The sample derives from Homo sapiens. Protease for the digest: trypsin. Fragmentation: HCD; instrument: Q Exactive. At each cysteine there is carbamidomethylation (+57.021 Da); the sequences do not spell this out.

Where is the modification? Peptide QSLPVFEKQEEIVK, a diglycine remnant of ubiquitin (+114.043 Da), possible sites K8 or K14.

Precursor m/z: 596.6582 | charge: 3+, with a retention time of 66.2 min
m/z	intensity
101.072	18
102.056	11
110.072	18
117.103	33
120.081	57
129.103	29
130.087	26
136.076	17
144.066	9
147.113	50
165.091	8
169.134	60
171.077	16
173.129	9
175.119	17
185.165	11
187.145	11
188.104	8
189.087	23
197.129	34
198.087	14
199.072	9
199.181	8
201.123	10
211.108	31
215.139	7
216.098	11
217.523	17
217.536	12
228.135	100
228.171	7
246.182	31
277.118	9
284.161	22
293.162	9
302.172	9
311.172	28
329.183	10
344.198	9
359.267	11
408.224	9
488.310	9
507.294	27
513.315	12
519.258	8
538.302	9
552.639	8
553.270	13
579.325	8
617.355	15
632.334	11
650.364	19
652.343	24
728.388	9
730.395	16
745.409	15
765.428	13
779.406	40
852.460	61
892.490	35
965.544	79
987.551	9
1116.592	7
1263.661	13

K8 bears the modification, and the peptide is QSLPVFEK[GG]QEEIVK. The evidence from y1 at 147.113, y2 at 246.182 and y6 at 745.409 fits K8 and not K14.

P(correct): 0.99
Peak assignments: immonium F at 120.081; y1 at 147.113; y2 at 246.182; y1-H2O at 129.103; b3-H2O at 311.172; b5-H2O at 507.294; y1-NH3 at 130.087; a1 at 101.072; y11^2+ at 730.395; y6 at 745.409; y5 at 617.355; b2-H2O at 198.087; y9 at 1263.661; immonium E at 102.056; y9^2+ at 632.334; b2 at 216.098; y3 at 359.267; b3 at 329.183; y4 at 488.310; b2-NH3 at 199.072; y6-NH3 at 728.388; b4-H2O at 408.224; y7 at 987.551; PVF internal at 344.198; a2 at 188.104; FEK[GG] internal at 519.258; y8 at 1116.592; y2-H2O at 228.171